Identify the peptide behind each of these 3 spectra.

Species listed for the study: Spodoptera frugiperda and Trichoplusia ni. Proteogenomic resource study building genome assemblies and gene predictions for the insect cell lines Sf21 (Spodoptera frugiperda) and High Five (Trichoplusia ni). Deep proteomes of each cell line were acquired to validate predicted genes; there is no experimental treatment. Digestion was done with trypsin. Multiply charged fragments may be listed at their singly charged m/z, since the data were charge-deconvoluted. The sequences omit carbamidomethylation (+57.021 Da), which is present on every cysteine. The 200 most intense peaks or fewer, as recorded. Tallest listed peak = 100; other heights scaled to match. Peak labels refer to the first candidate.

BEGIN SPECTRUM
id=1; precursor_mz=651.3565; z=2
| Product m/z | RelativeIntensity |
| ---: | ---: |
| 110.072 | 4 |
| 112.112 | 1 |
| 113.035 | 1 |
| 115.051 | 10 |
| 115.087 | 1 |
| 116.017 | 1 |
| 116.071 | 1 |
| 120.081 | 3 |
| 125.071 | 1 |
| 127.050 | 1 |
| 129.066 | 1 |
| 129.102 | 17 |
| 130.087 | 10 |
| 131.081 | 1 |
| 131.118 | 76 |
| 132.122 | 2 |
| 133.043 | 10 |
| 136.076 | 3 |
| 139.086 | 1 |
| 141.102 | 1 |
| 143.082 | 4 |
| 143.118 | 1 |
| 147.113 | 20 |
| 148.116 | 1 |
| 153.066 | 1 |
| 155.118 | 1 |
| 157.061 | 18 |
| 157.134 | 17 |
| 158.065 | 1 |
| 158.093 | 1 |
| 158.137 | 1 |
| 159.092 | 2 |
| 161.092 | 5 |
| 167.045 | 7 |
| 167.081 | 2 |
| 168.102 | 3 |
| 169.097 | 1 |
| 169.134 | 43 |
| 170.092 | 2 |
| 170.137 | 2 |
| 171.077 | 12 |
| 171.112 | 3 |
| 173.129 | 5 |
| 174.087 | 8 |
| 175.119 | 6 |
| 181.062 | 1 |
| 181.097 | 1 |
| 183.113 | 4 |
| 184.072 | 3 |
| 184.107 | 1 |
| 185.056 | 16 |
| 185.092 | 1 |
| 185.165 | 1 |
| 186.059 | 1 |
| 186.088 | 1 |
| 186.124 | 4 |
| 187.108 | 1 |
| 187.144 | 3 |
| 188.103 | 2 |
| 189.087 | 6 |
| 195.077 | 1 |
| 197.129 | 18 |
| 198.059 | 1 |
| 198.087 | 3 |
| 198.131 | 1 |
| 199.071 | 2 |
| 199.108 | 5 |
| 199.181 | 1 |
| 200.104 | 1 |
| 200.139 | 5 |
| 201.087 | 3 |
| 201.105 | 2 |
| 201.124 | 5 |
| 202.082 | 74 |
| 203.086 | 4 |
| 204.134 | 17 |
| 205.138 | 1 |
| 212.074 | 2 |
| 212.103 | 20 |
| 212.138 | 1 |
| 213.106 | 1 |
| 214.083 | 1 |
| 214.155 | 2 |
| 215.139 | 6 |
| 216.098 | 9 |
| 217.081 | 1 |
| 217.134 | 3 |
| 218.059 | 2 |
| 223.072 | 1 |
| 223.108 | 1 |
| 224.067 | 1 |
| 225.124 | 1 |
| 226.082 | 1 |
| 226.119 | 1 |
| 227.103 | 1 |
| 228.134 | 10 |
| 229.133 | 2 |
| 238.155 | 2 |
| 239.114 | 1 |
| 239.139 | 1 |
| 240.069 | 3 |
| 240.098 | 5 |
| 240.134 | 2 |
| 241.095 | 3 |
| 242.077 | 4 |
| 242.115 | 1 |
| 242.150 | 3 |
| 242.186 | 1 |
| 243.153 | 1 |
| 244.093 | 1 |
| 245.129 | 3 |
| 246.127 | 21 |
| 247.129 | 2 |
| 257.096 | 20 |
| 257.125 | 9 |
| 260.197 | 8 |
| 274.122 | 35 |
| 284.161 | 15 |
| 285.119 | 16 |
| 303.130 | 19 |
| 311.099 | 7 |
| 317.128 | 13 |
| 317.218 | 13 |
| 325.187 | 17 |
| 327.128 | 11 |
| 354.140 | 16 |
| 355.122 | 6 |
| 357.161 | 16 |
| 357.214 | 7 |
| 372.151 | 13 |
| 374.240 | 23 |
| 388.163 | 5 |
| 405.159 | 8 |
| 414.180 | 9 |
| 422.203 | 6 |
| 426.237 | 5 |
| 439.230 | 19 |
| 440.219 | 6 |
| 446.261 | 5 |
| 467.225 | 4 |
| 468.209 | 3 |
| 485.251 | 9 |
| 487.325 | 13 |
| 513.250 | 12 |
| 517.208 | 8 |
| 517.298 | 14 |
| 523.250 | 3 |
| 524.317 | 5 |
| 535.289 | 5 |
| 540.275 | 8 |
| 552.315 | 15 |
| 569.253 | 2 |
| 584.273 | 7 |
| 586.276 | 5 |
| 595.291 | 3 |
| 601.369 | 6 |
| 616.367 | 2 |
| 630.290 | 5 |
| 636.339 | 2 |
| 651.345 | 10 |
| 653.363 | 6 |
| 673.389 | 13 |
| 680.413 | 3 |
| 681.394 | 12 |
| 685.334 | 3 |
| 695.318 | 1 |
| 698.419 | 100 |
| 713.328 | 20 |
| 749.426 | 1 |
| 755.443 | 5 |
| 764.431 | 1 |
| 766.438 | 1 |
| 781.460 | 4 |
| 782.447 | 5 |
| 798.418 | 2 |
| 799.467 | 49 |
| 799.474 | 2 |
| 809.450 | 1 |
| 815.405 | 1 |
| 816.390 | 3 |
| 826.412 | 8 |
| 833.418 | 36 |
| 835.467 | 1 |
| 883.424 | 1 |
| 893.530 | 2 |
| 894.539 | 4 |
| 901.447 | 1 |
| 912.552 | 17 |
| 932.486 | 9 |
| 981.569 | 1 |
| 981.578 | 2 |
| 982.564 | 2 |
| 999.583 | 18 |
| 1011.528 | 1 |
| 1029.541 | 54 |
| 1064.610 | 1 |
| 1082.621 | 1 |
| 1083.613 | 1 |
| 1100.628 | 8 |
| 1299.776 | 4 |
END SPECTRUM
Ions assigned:
y1 147.113
y2 260.197
y3 374.240
y4 487.325
y5 601.369
y6 698.419
y7 799.467
y8 912.552
y9 999.583
y10 1100.628
b2 202.082
b3 303.130
y1-H2O 129.102
y1-NH3 130.087
y2-H2O 242.186
y3-NH3 357.214
y6-NH3 681.394
y7-H2O 781.460
y7-NH3 782.447
y8-H2O 894.539
y9-H2O 981.569
y9-NH3 982.564
y10-H2O 1082.621
y10-NH3 1083.613
b2-H2O 184.072
b2-NH3 185.056
b3-H2O 285.119
b4-H2O 372.151
a2 174.087
PNL internal 325.187
LTPN internal 426.237
PNLN internal 439.230
PNLNL internal 552.315
y1 13C 148.116
b2-NH3 13C 186.059
b2 13C 203.086
Match: SNTSLTPNLNLK
Conf.: 0.99
Not ruled out: none
Modified residues: none
Chemical formula: C55H96N16O20
Calculated mass: 1300.6987 Da
Error: -0.2 ppm
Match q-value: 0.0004

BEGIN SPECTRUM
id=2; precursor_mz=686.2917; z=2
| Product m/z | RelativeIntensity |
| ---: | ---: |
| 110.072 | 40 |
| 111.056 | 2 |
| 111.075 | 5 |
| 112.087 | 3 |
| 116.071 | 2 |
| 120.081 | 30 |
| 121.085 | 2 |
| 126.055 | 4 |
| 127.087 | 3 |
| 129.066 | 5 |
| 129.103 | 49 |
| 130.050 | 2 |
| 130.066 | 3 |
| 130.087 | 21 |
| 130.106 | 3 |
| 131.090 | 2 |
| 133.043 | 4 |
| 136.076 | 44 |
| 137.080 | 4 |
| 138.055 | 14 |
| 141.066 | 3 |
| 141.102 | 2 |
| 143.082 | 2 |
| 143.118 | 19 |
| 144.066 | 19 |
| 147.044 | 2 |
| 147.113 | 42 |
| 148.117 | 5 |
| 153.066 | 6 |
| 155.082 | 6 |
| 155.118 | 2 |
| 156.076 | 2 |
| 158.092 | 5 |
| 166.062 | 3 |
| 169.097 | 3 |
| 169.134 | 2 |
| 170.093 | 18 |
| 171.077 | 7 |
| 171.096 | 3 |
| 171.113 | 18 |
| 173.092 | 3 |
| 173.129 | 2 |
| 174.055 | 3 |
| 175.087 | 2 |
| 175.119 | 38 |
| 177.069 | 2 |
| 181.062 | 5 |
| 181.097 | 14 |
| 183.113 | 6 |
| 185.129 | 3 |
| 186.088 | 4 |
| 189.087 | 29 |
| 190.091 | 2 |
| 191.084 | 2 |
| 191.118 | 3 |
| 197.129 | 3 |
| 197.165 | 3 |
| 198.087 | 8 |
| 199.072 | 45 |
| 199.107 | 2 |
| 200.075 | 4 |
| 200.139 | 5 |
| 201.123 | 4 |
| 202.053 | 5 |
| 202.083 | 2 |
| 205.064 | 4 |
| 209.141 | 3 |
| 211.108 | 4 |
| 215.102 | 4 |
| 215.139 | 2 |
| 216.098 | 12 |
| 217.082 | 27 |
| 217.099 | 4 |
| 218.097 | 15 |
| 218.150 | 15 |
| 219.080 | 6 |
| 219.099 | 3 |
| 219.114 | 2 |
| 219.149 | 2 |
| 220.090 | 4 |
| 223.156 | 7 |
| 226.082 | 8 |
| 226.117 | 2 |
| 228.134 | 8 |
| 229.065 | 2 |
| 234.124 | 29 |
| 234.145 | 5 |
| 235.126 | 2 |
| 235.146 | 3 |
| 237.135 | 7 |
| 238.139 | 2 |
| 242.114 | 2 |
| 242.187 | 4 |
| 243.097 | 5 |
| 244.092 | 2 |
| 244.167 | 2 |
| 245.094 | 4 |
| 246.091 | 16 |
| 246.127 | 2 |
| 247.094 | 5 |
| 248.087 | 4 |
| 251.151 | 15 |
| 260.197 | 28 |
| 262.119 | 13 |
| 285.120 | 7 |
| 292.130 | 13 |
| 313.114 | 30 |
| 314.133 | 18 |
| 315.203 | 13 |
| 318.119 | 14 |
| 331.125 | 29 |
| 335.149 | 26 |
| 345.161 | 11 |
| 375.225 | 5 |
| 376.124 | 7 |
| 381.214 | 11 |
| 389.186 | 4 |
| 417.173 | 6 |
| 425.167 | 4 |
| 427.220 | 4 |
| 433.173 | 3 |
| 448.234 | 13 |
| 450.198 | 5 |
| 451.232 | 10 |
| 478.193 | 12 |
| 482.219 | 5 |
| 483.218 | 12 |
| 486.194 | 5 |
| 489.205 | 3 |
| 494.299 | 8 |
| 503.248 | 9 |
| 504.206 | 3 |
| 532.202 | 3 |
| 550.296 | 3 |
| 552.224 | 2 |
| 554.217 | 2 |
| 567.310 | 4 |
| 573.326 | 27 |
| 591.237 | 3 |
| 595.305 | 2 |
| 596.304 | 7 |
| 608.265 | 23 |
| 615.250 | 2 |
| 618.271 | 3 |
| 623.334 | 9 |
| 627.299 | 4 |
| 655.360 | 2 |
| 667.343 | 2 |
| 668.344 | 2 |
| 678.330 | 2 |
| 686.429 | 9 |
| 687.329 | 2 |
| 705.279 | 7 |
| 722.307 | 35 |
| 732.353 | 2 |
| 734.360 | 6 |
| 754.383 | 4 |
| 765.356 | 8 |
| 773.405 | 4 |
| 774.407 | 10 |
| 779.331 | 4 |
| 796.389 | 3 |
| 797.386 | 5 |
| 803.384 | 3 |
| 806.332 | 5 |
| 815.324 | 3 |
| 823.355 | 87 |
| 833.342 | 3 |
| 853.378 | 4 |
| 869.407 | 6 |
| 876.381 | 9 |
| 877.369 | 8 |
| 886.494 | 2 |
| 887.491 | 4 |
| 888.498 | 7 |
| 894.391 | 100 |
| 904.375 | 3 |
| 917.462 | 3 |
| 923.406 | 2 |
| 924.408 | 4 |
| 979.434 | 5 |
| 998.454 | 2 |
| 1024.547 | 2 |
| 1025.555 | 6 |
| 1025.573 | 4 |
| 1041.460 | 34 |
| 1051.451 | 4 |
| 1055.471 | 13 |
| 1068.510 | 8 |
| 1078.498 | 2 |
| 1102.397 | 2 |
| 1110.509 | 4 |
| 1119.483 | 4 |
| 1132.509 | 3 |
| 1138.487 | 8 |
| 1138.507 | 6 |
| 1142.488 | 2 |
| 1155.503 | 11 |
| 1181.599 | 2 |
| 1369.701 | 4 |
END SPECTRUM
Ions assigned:
y1 175.119
y2 335.149
y3 448.234
y4 608.265
y5 722.307
y6 823.355
y7 894.391
y8 1041.460
y9 1155.503
b2 217.082
b3 331.125
b4 478.193
y1-NH3 158.092
y2-NH3 318.119
y4-NH3 591.237
y5-NH3 705.279
y6-NH3 806.332
y7-H2O 876.381
y7-NH3 877.369
y9-NH3 1138.487
b2-H2O 199.072
b3-H2O 313.114
b5-NH3 532.202
a2 189.087
a4 450.198
AT-H2O internal 155.082
AT internal 173.092
FA-CO internal 191.118
TN-H2O internal 198.087
TN internal 216.098
FA internal 219.114
NF-CO internal 234.124
NF internal 262.119
imm(R-NH3) 112.087
imm(F) 120.081
imm(C(cam)) 133.043
imm(F) 13C 121.085
a2 13C 190.091
b2-H2O 13C 200.075
TN internal 13C 217.099
NF-CO internal 13C 235.126
Match: DTNFATNCICR
Conf.: 0.99
Not ruled out: none
Modified residues: only the fixed ones
Chemical formula: C54H86N18O20S2
Calculated mass: 1370.5707 Da
Error: -1.4 ppm
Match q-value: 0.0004
Protein match: Protein BUD31 homolog (LOC118264115, A0A2H1VBF8)
Position in protein: 110-120

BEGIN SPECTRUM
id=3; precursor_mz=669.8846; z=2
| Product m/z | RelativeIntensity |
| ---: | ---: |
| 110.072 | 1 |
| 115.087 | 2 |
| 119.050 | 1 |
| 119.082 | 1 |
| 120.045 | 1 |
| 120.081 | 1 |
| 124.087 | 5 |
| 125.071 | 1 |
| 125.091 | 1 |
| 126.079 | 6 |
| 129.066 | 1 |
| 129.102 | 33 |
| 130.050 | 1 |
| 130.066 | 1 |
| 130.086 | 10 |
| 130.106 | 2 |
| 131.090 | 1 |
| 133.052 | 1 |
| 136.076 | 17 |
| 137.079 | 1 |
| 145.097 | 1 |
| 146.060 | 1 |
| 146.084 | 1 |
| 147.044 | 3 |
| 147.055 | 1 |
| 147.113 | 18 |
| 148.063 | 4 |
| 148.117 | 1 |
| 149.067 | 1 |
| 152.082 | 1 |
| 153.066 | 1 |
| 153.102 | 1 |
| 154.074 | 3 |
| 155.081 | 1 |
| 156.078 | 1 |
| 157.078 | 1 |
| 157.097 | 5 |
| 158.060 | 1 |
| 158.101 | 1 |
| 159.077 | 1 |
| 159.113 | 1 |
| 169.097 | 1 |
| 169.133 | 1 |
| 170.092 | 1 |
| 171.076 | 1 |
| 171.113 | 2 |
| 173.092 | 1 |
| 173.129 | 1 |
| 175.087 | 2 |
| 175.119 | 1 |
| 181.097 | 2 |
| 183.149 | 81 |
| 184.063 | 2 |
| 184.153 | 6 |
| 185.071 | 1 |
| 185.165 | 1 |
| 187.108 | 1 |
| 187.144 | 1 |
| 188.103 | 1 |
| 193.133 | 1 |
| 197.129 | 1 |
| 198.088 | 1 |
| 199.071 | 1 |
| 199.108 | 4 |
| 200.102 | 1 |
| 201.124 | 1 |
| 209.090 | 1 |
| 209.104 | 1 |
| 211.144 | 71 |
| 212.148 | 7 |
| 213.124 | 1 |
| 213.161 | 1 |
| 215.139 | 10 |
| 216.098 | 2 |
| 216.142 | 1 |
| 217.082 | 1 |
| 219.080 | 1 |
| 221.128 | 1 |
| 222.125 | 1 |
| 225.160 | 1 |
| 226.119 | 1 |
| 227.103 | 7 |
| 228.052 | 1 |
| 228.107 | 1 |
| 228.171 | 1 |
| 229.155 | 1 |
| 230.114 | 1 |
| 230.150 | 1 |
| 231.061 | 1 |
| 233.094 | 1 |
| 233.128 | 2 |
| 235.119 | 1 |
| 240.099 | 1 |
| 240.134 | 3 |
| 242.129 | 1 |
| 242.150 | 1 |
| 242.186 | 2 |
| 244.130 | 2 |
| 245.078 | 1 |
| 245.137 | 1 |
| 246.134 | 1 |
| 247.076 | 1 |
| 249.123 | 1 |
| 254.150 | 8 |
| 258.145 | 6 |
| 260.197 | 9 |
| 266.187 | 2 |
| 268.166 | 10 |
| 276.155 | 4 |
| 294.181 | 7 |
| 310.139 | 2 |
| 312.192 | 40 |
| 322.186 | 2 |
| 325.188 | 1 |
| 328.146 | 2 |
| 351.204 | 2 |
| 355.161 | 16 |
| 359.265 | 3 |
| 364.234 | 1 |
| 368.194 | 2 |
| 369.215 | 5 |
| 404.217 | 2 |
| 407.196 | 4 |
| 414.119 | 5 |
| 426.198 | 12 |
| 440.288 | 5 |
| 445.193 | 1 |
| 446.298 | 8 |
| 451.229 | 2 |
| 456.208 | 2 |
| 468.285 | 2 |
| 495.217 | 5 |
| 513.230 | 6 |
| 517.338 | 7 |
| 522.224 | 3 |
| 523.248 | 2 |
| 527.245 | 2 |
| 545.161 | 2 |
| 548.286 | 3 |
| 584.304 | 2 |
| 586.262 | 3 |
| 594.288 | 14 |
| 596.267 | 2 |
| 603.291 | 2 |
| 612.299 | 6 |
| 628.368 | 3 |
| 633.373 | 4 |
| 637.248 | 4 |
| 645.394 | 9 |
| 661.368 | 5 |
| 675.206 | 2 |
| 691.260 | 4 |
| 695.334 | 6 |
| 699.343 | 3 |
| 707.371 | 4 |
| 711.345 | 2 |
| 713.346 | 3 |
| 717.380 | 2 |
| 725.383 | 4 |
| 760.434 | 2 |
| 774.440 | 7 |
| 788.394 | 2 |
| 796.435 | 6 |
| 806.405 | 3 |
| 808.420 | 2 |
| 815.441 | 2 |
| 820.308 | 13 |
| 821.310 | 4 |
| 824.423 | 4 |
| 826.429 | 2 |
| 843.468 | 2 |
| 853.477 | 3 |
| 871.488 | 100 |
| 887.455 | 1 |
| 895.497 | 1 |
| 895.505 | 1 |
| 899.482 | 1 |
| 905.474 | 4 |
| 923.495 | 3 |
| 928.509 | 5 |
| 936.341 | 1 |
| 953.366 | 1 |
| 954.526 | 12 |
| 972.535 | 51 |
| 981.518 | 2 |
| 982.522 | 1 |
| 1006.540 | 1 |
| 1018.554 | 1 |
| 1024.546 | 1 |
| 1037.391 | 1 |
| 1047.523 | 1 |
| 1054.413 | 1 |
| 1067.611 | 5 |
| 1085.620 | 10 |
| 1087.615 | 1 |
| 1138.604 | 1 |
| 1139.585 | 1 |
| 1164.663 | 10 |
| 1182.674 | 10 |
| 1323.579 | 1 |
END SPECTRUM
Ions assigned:
y1 147.113
y2 260.197
y3 359.265
y4 446.298
y5 517.338
y6 645.394
y7 774.440
y8 871.488
y9 972.535
y10 1085.620
y11 1182.674
b2 157.097
b3 254.150
b5 468.285
y1-NH3 130.086
y2-H2O 242.186
y6-NH3 628.368
y8-H2O 853.477
y9-H2O 954.526
y10-H2O 1067.611
y11-H2O 1164.663
a2 129.102
a5 440.288
precursor-NH3++ 661.368
ASV-H2O internal 240.134
ASV internal 258.145
PLT-H2O internal 294.181
PLT internal 312.192
PEQ internal 355.161
PEQA internal 426.198
TPEQ internal 456.208
PEQAS internal 513.230
PEQASV internal 612.299
y1-NH3 13C 131.090
y1 13C 148.117
b2 13C 158.101
Match: GVPLTPEQASVLK
Conf.: 0.99
Not ruled out: none
Modified residues: none
Chemical formula: C60H103N15O19
Calculated mass: 1337.7555 Da
Error: -0.6 ppm
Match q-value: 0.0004
Protein match: Ribosome assembly factor mrt4 (LOC118277504, A0A2H1W034)
Position in protein: 179-191